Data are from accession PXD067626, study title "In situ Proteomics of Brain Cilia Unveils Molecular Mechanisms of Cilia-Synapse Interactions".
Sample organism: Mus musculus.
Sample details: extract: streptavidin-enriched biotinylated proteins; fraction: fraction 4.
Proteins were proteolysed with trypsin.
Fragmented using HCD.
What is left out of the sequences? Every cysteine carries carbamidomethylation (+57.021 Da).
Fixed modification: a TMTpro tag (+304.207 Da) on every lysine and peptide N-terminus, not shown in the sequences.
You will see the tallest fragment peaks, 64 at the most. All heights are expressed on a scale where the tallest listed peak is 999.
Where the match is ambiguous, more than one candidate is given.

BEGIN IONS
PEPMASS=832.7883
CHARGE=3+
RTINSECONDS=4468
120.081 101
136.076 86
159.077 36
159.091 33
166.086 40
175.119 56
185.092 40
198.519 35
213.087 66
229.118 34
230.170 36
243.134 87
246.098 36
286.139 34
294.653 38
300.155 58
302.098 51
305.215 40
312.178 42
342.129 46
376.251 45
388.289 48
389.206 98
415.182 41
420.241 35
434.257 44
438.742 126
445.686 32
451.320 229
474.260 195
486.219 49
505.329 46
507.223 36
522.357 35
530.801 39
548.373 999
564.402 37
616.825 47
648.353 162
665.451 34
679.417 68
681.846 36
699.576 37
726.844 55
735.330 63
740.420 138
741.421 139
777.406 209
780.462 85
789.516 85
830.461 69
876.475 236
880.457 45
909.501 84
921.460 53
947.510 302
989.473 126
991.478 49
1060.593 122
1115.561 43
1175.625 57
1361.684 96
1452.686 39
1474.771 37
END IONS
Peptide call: ESQQVALDGELLETMPK (near certain, 99%)
PTMs: only the fixed ones
Elemental formula: C96[13C]14H184N22[15N]4O36S
Cleavages seen: 13 of 16
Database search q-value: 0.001
Protein's organism: Mus musculus
Neutral mass: 2495.343 Da
Annotated peaks:
- y1, 451.320
- y2, 548.373
- y3, 679.417
- y4, 780.462
- y5, 909.501
- b1, 434.257
- b4, 777.406
- b5, 876.475
- b6, 947.510
- b7, 1060.593
- b8, 1175.625
- b10, 1361.684
- b11, 1474.771
- int. LD, 229.118
- int. EL, 243.134
- int. LDG, 286.139
- int. ALD, 300.155
- int. DGE, 302.098
- int. LDGE, 415.182
- tag ion, 305.215